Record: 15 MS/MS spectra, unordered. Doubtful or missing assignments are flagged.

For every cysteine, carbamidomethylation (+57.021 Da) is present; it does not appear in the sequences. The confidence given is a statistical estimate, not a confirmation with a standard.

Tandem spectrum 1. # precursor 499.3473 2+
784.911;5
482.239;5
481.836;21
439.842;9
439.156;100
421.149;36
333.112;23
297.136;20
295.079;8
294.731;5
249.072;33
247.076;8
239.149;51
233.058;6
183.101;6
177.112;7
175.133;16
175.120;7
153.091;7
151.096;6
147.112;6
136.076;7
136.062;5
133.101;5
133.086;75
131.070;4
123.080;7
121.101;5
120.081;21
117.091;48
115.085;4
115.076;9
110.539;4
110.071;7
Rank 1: unknown

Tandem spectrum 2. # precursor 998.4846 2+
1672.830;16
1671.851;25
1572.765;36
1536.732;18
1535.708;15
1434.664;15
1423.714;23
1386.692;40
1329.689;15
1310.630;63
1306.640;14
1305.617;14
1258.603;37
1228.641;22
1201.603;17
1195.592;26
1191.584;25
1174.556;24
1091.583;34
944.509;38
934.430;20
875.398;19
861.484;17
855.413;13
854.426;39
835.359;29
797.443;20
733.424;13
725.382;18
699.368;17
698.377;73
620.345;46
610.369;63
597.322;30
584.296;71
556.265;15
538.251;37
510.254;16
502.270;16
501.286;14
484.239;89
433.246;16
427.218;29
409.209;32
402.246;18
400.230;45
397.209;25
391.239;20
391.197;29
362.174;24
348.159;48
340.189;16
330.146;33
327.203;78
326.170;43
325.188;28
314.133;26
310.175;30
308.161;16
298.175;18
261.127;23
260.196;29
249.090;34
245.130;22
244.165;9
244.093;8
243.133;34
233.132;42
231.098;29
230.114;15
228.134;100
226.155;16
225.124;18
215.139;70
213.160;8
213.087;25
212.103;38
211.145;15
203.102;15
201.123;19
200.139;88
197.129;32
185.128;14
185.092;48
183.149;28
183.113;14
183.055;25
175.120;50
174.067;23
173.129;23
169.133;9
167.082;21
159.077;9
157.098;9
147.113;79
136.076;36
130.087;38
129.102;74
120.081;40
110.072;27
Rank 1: unidentified

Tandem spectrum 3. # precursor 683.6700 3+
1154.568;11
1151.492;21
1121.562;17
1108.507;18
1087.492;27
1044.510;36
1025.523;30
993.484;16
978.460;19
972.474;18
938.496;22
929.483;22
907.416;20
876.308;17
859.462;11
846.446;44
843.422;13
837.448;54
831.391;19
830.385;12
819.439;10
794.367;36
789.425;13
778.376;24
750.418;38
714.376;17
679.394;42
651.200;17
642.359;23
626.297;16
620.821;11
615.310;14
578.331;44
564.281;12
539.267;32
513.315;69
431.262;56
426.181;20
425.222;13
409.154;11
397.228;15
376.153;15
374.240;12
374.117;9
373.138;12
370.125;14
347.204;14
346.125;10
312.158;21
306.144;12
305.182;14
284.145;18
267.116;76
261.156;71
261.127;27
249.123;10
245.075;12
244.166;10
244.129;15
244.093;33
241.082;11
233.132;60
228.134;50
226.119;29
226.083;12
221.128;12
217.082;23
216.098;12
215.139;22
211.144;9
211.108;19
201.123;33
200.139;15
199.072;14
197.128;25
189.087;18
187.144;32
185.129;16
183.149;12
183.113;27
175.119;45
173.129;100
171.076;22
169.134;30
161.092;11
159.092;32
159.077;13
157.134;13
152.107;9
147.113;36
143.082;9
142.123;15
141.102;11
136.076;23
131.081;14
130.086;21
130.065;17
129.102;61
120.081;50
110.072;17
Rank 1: TVLSTFDFNTCFEILNK (confidence 55%)
Peak annotations: 120.081 [Imm-F] | 129.102 [y1-H2O] | 130.086 [y1-NH3] | 131.081 [y2^2] | 147.113 [y1] | 173.129 [a2] | 183.113 [b2-H2O] | 201.123 [b2] | 244.129 [y2-NH3] | 244.166 [y4^2] | 261.156 [y2] | 374.240 [y3]

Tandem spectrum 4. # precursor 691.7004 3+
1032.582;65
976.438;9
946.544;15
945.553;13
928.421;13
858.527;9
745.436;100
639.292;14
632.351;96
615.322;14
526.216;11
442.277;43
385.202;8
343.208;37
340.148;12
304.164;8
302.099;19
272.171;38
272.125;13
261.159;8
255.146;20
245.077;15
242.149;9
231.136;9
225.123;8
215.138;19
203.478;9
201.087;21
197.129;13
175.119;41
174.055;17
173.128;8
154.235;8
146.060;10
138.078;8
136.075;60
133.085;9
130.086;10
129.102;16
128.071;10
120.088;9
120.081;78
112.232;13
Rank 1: no peptide assigned

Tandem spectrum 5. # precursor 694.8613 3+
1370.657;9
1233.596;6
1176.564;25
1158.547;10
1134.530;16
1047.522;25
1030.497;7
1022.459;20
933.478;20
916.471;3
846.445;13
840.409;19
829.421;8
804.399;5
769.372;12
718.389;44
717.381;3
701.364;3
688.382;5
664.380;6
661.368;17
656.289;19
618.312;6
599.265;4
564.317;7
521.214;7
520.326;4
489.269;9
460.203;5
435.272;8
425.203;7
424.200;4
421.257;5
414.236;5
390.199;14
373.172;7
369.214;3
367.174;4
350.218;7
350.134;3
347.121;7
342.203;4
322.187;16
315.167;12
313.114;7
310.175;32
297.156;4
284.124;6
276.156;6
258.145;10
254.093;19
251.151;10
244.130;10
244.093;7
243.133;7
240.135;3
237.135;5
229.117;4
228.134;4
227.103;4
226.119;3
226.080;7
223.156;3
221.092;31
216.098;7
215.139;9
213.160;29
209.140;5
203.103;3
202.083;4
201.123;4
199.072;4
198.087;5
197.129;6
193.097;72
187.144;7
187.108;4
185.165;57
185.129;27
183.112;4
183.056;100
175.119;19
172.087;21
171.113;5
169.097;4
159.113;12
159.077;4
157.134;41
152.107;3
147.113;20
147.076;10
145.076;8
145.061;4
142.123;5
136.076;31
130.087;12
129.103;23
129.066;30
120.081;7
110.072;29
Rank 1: none found

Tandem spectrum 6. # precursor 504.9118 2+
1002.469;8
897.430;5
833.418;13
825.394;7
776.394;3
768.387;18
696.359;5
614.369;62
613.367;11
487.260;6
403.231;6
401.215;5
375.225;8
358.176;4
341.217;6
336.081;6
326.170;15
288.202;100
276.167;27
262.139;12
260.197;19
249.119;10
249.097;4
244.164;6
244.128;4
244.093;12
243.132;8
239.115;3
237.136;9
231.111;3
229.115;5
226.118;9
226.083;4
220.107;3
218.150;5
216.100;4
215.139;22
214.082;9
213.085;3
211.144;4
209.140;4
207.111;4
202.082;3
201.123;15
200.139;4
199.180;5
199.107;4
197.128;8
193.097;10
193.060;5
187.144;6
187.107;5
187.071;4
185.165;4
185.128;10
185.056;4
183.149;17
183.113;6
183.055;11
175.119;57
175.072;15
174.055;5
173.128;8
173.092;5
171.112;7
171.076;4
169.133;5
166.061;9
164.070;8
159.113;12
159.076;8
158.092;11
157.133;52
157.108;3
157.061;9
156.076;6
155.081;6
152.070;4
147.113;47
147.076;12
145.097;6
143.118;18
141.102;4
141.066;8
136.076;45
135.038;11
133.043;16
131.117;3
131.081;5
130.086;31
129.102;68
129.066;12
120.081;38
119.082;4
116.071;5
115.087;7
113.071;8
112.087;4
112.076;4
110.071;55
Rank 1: unidentified

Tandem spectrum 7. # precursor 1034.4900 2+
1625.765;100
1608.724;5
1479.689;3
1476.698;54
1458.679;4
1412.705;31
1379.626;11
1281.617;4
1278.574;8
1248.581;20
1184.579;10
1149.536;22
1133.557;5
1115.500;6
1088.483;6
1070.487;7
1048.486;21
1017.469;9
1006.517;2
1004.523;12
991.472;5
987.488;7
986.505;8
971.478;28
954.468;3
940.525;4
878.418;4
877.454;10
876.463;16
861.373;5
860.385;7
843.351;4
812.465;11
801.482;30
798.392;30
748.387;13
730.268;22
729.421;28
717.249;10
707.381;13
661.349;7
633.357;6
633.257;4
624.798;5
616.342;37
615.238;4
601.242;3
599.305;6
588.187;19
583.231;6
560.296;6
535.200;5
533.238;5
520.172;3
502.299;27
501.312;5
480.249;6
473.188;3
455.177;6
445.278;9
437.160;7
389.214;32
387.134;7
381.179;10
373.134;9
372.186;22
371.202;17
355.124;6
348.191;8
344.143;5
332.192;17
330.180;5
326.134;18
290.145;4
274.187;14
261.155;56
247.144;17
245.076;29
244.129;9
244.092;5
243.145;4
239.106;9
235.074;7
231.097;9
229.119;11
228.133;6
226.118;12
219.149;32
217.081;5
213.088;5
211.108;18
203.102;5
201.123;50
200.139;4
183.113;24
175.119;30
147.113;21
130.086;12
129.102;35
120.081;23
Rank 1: unassigned

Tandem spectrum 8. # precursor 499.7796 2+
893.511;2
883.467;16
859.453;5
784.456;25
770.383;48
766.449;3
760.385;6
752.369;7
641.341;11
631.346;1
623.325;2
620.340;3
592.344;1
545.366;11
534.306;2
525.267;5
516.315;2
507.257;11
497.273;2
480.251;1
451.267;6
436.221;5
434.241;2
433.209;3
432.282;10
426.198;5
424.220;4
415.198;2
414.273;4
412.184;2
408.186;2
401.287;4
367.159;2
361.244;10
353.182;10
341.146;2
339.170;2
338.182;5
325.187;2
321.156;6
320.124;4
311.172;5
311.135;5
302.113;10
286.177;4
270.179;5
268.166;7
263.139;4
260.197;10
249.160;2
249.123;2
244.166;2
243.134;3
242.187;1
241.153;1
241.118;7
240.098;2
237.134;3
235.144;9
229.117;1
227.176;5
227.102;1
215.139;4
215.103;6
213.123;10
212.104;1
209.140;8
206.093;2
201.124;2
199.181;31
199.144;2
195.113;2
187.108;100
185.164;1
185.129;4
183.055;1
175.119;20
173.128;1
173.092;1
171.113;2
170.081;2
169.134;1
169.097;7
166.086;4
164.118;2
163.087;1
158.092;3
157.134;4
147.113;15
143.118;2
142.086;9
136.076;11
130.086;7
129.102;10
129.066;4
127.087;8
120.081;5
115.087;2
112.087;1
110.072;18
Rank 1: unidentified

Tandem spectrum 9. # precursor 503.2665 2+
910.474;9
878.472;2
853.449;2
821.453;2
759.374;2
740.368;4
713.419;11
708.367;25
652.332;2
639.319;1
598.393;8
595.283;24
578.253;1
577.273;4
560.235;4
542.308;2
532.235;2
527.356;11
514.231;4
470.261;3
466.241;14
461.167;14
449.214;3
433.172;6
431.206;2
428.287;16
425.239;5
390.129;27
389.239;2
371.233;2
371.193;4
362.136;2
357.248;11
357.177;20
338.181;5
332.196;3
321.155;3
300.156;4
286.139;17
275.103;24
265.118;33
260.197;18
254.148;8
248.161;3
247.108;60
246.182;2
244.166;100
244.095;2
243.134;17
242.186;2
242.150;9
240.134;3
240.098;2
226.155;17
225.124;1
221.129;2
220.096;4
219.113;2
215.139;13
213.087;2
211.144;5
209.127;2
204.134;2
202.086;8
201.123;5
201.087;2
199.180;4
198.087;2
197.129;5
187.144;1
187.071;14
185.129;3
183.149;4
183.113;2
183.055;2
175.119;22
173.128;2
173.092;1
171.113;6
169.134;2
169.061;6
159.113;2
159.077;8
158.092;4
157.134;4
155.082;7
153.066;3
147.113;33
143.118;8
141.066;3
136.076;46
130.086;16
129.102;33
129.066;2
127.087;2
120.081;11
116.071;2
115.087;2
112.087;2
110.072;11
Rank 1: EYDAVALPK (confidence 99%)
Peak annotations: 129.102 [y1-H2O] | 130.086 [y1-NH3] | 136.076 [Imm-Y] | 147.113 [y1] | 226.155 [y2-H2O] | 242.150 [int(AVA)] | 244.166 [y2] | 265.118 [a2] | 275.103 [b2-H2O] | 286.139 [int(DAV)] | 357.177 [int(DAVA)] | 357.248 [y3] | 390.129 [b3-H2O] | 428.287 [y4] | 461.167 [b4-H2O] | 527.356 [y5] | 560.235 [b5-H2O] | 598.393 [y6] | 713.419 [y7]

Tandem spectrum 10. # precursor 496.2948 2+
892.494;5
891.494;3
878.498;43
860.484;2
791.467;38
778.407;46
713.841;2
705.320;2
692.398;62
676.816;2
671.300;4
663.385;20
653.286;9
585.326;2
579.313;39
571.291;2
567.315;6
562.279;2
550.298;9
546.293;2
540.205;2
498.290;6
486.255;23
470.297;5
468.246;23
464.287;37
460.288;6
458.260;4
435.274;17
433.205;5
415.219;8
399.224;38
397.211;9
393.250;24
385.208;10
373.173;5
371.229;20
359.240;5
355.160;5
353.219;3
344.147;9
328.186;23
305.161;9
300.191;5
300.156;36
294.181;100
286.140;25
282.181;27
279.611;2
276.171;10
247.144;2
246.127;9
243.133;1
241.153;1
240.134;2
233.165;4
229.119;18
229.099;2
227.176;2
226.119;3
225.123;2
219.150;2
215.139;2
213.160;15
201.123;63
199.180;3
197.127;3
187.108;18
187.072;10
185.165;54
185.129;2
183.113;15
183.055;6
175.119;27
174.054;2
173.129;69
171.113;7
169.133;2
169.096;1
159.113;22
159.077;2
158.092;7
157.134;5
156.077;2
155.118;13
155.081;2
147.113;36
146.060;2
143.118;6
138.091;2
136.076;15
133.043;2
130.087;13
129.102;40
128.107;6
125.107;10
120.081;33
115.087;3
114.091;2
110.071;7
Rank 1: LSGDVLLFK (confidence 85%)
Peak annotations: 120.081 [Imm-F] | 129.102 [y1-H2O] | 130.087 [y1-NH3] | 147.113 [y1] | 173.129 [a2] | 183.113 [b2-H2O] | 201.123 [b2] | 240.134 [b3-H2O] | 276.171 [y2-H2O] | 294.181 [y2] | 328.186 [int(DVL)] | 355.160 [b4-H2O] | 373.173 [b4] | 385.208 [int(GDVL)] | 567.315 [b6-H2O] | 585.326 [b6] | 791.467 [y7] | 860.484 [y8-H2O] | 878.498 [y8]

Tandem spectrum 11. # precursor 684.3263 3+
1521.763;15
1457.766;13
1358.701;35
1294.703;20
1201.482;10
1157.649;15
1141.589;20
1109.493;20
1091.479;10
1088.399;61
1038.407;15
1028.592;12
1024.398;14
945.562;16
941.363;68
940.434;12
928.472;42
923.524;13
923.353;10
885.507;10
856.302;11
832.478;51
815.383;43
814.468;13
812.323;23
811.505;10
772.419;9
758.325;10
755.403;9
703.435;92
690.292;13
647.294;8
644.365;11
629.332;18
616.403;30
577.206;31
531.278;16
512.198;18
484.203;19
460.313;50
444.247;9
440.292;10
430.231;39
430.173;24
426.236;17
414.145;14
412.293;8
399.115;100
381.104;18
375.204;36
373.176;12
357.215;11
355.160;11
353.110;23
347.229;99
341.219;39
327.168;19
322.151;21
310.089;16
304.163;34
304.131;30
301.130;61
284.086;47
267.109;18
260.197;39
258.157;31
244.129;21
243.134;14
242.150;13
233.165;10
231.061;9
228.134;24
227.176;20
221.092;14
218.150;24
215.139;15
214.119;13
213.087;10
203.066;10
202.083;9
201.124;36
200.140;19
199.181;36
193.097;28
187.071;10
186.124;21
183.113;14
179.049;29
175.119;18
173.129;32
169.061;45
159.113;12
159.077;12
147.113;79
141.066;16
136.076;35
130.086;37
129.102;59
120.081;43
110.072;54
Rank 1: no reliable match

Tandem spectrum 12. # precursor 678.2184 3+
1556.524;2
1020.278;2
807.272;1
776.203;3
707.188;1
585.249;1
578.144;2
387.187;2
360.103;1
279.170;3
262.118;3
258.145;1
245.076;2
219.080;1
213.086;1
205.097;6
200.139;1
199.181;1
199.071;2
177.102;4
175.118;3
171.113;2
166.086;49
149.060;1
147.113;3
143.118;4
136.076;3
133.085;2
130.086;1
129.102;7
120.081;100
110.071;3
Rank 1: unidentified

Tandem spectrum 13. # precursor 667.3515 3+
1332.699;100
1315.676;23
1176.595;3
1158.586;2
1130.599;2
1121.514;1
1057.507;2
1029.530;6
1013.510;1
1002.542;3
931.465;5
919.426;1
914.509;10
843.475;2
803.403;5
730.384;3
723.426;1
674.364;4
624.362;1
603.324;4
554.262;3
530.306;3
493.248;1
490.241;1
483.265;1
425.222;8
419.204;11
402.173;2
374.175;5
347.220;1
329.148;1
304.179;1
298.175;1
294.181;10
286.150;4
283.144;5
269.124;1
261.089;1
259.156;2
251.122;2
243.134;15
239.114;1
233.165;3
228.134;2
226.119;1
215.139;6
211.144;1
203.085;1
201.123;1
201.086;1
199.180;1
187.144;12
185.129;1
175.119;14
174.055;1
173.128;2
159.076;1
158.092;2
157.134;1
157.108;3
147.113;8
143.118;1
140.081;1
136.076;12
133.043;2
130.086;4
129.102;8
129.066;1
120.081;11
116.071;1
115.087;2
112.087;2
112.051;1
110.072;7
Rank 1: unassigned

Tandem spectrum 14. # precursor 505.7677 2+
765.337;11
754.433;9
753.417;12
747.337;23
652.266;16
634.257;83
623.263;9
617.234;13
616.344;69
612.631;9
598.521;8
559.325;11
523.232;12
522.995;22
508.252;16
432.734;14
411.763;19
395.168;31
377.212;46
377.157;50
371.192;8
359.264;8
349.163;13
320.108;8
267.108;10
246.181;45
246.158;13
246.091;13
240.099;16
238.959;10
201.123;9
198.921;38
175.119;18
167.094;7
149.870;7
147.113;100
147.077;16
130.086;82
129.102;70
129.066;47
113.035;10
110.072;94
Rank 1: EQHEQIVK (confidence 85%)
Peak annotations: 110.072 [Imm-H] | 129.102 [y1-H2O] | 130.086 [y1-NH3] | 147.113 [y1] | 240.099 [b2-H2O] | 246.181 [y2] | 267.108 [int(HE)] | 359.264 [y3] | 371.192 [int(EQI)] | 377.157 [b3-H2O] | 377.212 [y6^2] | 395.168 [b3] | 432.734 [y7-NH3^2] | 508.252 [int(HEQI)] | 634.257 [b5-H2O] | 652.266 [b5] | 747.337 [b6-H2O] | 753.417 [y6]

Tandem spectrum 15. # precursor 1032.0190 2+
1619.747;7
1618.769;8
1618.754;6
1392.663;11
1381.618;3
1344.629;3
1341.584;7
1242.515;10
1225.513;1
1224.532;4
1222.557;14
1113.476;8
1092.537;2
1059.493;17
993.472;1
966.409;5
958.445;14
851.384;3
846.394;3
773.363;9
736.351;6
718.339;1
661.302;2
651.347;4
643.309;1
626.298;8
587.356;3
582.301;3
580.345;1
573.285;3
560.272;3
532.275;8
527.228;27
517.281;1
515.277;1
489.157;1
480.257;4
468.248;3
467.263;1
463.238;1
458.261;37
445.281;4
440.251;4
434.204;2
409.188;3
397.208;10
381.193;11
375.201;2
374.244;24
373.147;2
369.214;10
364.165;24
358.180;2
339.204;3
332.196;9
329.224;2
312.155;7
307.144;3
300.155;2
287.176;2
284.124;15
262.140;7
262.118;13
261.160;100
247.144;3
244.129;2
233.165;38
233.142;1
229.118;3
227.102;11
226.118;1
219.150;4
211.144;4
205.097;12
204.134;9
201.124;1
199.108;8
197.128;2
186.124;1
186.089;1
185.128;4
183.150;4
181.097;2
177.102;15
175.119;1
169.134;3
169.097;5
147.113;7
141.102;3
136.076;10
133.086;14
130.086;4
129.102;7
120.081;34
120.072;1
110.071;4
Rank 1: unknown

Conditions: The study's record names Spodoptera frugiperda and Trichoplusia ni. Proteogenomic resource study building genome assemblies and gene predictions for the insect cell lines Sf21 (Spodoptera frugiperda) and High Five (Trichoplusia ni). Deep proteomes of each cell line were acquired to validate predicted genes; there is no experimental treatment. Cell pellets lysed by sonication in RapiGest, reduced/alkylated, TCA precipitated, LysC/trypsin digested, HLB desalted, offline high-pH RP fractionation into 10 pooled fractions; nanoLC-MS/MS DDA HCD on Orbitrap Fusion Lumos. Enzymatic digestion was performed using trypsin. The peak lists were processed by MaxQuant, which moves fragments of known charge to their 1+ m/z.